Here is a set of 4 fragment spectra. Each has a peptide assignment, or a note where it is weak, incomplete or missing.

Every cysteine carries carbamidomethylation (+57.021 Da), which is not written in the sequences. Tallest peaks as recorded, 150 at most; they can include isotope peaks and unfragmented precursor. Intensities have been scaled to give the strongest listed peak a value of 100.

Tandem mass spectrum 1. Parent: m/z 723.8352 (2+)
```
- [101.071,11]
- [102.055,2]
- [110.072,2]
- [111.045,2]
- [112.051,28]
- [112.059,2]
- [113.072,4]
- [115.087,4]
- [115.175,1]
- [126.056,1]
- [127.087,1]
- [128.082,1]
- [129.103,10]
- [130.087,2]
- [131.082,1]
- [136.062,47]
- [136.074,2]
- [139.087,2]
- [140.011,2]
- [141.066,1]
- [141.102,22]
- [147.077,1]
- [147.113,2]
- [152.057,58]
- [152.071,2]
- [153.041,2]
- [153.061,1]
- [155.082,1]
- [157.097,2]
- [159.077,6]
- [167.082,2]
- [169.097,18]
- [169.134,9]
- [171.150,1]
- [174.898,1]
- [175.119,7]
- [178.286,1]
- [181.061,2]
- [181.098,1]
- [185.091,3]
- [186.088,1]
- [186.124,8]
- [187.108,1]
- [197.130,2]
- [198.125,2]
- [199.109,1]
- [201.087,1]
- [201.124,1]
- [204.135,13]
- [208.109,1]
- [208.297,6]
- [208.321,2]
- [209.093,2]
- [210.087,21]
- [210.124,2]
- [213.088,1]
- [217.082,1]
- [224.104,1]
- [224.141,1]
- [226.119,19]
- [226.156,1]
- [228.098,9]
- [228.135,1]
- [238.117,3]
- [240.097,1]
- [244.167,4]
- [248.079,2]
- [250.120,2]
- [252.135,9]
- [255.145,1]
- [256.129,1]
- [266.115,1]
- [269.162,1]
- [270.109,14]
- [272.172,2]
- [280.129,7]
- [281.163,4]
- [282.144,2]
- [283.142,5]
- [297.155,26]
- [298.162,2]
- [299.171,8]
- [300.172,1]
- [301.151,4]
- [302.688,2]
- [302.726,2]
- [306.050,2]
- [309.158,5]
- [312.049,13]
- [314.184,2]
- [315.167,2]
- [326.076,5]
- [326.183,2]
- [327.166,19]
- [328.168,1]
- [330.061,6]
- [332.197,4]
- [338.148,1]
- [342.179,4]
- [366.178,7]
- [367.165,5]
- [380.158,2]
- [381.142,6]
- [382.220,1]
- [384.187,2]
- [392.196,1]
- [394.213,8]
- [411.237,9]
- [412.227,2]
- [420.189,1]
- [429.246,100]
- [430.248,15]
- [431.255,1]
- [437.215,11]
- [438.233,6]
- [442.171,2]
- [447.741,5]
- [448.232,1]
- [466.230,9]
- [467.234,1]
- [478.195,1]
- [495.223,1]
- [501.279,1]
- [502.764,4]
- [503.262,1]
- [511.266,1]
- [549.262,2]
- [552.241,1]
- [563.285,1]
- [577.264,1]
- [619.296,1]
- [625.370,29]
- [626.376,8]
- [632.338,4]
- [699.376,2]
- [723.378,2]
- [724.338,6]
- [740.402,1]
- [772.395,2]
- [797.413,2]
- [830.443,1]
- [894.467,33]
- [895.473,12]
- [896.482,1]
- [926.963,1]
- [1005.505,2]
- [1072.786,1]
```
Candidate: ASS[Phospho]VQPGDPVPQGK, probability 95%
Modifications: phosphorylation on S3
Measured neutral mass: 1445.656 Da
Ion assignments: 429.246 = y4, 894.467 = y9, 625.370 = y6, 327.166 = b4-H3PO4, 430.248 = y4 iso1, 270.109 = int. PGD, 204.135 = y2, 895.473 = y9 iso1, 101.071 = imm Q, 129.103 = y1-H2O, 411.237 = y4-H2O, 228.098 = b3-H3PO4, 466.230 = int. PGDPV, 626.376 = y6 iso1, 186.124 = y2-H2O, 159.077 = b2, 447.741 = y9++, 326.076 = b3, 283.142 = int. QPG, 367.165 = int. PGDP, 502.764 = y10-H2O++, 332.197 = y3, 1005.505 = y10-NH3, 315.167 = y3-NH3, 412.227 = y4-NH3, 314.184 = y3-H2O, 147.113 = y1, 797.413 = y8, 130.087 = y1-NH3, 467.234 = int. PGDPV iso1, 503.262 = y10-H2O++ iso1, 431.255 = y4 iso2, 740.402 = y7, 896.482 = y9 iso2, 563.285 = int. PGDPVP, 141.066 = b2-H2O, 328.168 = b4-H3PO4 iso1, 131.082 = a2, 187.108 = y2-NH3

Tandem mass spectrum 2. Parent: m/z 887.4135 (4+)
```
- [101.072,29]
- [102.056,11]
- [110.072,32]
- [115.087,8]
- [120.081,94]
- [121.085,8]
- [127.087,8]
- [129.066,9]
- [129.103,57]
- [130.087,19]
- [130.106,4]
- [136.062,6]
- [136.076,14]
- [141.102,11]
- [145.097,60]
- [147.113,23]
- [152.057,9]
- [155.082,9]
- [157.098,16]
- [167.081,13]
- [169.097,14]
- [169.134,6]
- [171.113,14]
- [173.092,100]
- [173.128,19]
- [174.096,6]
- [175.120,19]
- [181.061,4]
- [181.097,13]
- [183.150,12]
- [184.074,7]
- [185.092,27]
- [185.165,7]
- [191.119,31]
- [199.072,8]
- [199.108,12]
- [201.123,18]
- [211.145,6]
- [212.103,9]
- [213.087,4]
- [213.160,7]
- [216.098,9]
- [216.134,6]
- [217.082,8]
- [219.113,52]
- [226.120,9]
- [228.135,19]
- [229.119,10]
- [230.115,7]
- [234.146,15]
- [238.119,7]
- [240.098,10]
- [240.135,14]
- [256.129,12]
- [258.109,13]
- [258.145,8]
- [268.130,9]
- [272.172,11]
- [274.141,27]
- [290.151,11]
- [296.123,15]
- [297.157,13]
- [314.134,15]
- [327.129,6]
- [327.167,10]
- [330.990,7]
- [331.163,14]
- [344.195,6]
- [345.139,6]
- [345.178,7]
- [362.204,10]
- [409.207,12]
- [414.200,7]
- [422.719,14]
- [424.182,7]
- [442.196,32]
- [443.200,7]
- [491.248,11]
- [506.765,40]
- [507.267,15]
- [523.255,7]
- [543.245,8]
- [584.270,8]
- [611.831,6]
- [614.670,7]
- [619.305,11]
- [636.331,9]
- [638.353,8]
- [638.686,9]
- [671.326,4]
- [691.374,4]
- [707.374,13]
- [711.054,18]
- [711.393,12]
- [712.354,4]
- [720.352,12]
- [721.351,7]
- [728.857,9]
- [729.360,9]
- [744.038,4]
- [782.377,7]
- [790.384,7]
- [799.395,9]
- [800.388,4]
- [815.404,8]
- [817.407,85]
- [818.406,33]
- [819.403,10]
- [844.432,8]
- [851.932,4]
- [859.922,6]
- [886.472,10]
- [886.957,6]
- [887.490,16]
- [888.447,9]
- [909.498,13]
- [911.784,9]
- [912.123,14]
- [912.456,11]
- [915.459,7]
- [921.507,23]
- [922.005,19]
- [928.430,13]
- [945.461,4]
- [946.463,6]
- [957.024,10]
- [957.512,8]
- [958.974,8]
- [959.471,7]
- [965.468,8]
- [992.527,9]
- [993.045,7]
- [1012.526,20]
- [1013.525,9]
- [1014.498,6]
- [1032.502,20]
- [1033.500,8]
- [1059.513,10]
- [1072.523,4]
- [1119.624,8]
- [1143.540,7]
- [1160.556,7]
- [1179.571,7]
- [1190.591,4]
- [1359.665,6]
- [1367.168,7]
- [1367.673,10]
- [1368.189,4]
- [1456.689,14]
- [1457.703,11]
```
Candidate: unknown
Measured neutral mass: 3545.625 Da

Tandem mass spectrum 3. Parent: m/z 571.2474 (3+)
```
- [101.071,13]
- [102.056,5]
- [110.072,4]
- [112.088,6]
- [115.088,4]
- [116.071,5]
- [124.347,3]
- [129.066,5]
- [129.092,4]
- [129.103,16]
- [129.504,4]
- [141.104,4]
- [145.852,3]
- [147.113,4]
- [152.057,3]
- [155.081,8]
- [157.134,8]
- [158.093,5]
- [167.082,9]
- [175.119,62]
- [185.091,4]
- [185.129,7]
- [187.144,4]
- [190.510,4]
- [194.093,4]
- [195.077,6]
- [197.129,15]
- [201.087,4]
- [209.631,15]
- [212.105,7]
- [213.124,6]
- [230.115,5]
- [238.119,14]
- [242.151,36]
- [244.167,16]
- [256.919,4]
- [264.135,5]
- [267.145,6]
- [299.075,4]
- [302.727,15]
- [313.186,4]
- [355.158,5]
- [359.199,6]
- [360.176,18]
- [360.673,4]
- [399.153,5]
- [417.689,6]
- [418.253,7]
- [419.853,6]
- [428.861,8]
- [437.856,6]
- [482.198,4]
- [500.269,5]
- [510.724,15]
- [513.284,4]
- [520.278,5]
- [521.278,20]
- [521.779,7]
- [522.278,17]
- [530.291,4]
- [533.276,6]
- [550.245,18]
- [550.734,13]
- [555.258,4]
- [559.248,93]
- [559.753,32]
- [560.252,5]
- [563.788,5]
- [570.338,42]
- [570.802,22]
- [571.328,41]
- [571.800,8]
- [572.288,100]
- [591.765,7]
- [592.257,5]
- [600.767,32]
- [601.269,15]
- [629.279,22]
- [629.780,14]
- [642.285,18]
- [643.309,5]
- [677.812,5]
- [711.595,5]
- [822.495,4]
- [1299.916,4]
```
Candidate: GALATT[Phospho]PGEDADDSRR, probability 98%
Modifications: phosphorylation on T6
Measured neutral mass: 1710.720 Da
Ion assignments: 559.248 = y10++, 175.119 = y1, 242.151 = b3, 559.753 = y10++ iso1, 600.767 = y11-H3PO4++, 360.176 = y6++, 550.245 = y10-H2O++, 209.631 = y3++, 601.269 = y11-H3PO4++ iso1, 510.724 = y9++, 101.071 = a2, 550.734 = y10-NH3++, 155.081 = int. PG, 157.134 = int. AL-CO, 185.129 = int. AL, 418.253 = y3, 417.689 = y7++, 112.088 = imm R-NH3, 533.276 = y4, 267.145 = y4++, 560.252 = y10++ iso2, 102.056 = imm E, 158.093 = y1-NH3, 129.066 = b2, 399.153 = int. PGED, 360.673 = y6++ iso1, 313.186 = b4

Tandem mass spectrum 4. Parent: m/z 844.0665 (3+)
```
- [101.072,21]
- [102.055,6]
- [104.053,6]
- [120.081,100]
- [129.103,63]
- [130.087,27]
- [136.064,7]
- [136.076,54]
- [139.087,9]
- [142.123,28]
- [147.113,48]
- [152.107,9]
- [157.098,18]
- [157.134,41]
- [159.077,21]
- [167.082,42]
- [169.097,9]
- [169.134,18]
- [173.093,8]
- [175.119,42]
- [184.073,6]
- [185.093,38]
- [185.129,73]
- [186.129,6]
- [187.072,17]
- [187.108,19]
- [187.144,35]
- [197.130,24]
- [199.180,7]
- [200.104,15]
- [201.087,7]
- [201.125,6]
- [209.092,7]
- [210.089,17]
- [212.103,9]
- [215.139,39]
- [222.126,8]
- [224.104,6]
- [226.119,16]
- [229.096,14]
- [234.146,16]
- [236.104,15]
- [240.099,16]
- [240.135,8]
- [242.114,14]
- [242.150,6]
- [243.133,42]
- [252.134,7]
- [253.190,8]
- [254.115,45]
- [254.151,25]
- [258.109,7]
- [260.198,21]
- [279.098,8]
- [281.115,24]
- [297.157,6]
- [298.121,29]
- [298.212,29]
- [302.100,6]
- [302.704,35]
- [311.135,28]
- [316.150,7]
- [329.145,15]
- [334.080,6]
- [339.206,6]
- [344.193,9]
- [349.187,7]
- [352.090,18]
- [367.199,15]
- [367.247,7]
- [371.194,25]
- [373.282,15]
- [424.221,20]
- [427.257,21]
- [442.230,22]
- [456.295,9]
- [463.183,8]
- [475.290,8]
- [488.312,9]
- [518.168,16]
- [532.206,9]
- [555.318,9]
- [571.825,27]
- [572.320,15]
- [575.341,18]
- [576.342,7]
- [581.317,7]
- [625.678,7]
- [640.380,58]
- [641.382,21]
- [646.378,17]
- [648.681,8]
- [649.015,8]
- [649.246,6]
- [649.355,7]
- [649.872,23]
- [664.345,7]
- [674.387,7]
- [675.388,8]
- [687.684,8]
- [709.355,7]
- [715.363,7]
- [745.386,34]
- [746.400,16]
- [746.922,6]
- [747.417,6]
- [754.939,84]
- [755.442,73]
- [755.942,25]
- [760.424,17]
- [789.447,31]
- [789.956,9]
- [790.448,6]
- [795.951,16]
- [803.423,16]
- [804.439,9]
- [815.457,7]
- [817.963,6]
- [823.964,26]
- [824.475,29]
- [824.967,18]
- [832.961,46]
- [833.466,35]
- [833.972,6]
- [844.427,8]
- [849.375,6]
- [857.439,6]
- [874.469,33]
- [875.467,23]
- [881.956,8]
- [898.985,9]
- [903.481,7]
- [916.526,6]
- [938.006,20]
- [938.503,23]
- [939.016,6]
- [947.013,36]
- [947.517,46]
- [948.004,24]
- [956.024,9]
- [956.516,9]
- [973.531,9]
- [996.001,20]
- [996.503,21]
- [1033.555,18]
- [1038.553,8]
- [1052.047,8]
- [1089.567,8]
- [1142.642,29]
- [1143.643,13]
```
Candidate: no confident match
Measured neutral mass: 2529.178 Da

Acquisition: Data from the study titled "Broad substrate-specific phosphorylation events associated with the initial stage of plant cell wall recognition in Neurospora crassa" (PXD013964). The origin of the sample is Neurospora crassa. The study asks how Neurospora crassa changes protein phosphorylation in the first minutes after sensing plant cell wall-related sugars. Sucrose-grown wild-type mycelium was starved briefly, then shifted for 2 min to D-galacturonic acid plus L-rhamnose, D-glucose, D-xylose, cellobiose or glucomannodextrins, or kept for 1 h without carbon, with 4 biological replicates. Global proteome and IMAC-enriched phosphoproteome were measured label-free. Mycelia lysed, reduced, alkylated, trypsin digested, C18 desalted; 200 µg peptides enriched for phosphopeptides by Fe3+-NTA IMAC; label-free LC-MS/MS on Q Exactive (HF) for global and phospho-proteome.